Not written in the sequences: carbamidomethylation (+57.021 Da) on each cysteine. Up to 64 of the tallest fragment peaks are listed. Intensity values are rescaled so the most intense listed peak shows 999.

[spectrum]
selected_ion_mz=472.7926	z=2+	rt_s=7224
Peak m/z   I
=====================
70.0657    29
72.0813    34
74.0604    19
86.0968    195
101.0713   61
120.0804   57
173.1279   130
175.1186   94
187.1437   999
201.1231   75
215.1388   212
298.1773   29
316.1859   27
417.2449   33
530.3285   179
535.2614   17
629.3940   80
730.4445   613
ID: TITVLIER (99%)
Backbone bonds with an ion: 5 of 7; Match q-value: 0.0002; Precursor neutral mass: 943.571 Da; Residues whose order the peaks leave open: T1-I2, I6-E7
Peak identities: {"175.12": "y1", "417.24": "y3", "530.33": "y4", "629.39": "y5", "730.44": "y6", "215.14": "b2", "316.19": "b3", "298.18": "b3-H2O", "74.06": "a1", "187.14": "a2", "173.13": "internal TV-CO", "201.12": "internal TV", "72.08": "imm. V", "86.10": "imm. L/I"}

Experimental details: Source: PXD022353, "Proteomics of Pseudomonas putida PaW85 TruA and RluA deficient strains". Sample from Pseudomonas putida KT2440. Recorded for this sample: strain: PaW85 (KT2440 isogenic); material: whole cells; genotype: truA deletion; medium: M9 glucose + casamino acids; time: mid-log phase. Protease for the digest: trypsin. Source instrument: LTQ Orbitrap XL.